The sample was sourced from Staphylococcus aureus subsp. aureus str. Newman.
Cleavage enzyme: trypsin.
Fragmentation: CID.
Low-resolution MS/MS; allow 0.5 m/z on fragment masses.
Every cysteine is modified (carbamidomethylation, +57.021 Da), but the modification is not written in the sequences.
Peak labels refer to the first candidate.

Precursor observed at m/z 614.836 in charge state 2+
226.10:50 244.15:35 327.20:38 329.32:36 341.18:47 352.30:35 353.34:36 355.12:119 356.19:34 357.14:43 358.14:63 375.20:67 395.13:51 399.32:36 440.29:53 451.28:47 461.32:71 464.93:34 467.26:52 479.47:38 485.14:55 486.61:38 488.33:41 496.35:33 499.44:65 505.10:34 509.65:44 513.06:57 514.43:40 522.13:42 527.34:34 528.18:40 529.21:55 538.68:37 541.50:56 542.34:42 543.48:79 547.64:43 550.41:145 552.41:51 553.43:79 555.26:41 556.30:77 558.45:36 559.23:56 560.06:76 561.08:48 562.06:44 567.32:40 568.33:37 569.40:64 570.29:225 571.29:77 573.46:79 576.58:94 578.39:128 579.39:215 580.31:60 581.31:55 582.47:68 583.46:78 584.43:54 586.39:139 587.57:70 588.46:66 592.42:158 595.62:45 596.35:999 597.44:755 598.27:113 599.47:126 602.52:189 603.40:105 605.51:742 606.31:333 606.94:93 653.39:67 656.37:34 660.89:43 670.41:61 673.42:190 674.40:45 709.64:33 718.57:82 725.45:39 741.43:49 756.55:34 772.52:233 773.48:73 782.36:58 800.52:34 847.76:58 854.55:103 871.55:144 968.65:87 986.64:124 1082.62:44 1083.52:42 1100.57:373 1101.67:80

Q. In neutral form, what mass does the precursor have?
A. The value is 1227.657 Da, the product of (m/z − 1.00728) and 2.

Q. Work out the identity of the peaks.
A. precursor-18(2+) at 605.51, y10 at 1100.57, y7 at 772.52, y6 at 673.42, y8 at 871.55, y9 at 986.64, b8 at 854.55, b9 at 968.65, y10+i at 1101.67, b5 at 556.30, y7+i at 773.48, y3 at 375.20, b6-17 at 653.39, b6 at 670.41, b4-17 at 440.29, b2-17 at 226.10, b7 at 741.43, b3-17 at 341.18, y6+i at 674.40, y4 at 488.33, y2-17 at 244.15, y6-17 at 656.37

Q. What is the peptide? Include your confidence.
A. KNDVVNALNNK
Conf.: 0.99

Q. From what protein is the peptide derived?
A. Pyridine nucleotide-disulfide oxidoreductase (NWMN_0557, A0A0H3KB76), residues 71 to 81.

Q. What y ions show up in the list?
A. y3, y4, y6, y7, y8, y9 and y10.

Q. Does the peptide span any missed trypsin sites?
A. Cleavage did not occur after K1; the total is 1.